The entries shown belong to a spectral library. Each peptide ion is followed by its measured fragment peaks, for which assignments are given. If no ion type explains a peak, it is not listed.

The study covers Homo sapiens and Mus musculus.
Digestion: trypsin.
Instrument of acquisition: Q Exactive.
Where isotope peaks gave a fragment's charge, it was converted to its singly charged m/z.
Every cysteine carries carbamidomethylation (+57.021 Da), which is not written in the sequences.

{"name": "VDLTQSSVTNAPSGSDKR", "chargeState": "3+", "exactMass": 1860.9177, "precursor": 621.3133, "data": [[141.1024, 2, "internal-AP-CO"], [169.0973, 9, "internal-AP"], [175.1190, 13, "y1"], [185.0921, 4, "internal-PS"], [187.1079, 12, "a2"], [187.1444, 5, "internal-LT-CO"], [197.1284, 3, "internal-LT-H2O"], [198.0872, 3, "internal-QS-H2O"], [201.1235, 7, "internal-VT"], [212.1030, 2, "internal-TQ-H2O"], [215.1028, 21, "b2"], [215.1387, 5, "internal-LT"], [216.0979, 8, "internal-QS"], [229.1183, 4, "internal-DL"], [230.1134, 9, "internal-TQ"], [256.1288, 4, "internal-APS"], [303.2143, 37, "y2"], [312.1559, 3, "internal-DLT-H2O"], [317.1461, 3, "internal-TQS"], [328.1869, 6, "b3"], [330.1659, 3, "internal-DLT"], [384.1873, 2, "internal-TNAP"], [411.2240, 5, "b4-H2O"], [429.2331, 3, "b4"], [444.1724, 4, "internal-PSGSD"], [458.2242, 2, "internal-DLTQ"], [562.2955, 5, "y5"], [649.3256, 14, "y6"], [708.3472, 4, "y14-H2O++"], [708.8392, 3, "y14-NH3++"], [717.3486, 7, "y14++"], [746.3788, 100, "y7"], [817.4155, 17, "y8"], [913.4543, 2, "b9-H2O"], [931.4600, 18, "prec++"], [1015.4769, 6, "y10-NH3"], [1032.5070, 34, "y10"], [1131.5734, 5, "y11"], [1218.6053, 8, "y12"], [1305.6414, 20, "y13"], [1534.7487, 9, "y15"], [1762.8517, 4, "y17"]]}
Probability: 99%